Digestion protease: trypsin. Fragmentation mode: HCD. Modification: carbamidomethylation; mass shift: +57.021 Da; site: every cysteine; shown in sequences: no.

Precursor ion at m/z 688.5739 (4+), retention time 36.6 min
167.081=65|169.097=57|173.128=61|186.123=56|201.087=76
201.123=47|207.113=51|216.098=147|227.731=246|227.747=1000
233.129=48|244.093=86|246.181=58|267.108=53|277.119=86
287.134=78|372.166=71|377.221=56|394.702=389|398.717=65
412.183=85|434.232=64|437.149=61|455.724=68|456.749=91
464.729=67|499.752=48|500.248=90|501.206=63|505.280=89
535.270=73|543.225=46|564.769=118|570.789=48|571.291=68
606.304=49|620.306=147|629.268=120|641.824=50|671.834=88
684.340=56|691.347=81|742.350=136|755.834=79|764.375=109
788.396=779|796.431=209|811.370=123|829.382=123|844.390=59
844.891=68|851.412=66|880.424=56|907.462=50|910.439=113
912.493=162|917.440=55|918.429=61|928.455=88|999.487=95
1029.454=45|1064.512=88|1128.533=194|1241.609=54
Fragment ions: 788.396 (y7), 394.702 (y7++), 1128.533 (b10), 216.098 (internal-TN), 620.306 (y5), 742.350 (b6), 811.370 (b7-H2O), 829.382 (b7), 629.268 (b5), 564.769 (b10++), 910.439 (b8-H2O), 764.375 (b14++), 999.487 (b9), 500.248 (b9++), 505.280 (y4), 928.455 (b8), 671.834 (b12++), 1064.512 (y9), 277.119 (internal-FE), 244.093 (internal-N(deam)Q), 412.183 (internal-PAN(deam)Q), 691.347 (y6), 755.834 (y13++), 287.134 (internal-TNA), 201.087 (internal-AE), 372.166 (b3), 844.891 (b15++ isotope), 455.724 (b8-H2O++), 464.729 (b8++), 501.206 (b4), 437.149 (internal-CFE), 173.128 (internal-LS-CO), 844.390 (b15++), 246.181 (y2), 169.097 (internal-PA), 377.221 (y3), 917.440 (y8), 1241.609 (b11), 267.108 (internal-HE), 207.113 (a2), 201.123 (internal-LS), 543.225 (internal-PAN(deam)QM)
Candidate sequences:
- AYHEQLSVAEITNACFEPAN(deam)QMVK - 98%
Molecular formula: C119H183N31O40S2; Explained intensity: 63%; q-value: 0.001; Precursor neutral mass: 2750.266 Da; Residues the ladder does not order: A1-H3, N13-A14, V23-K24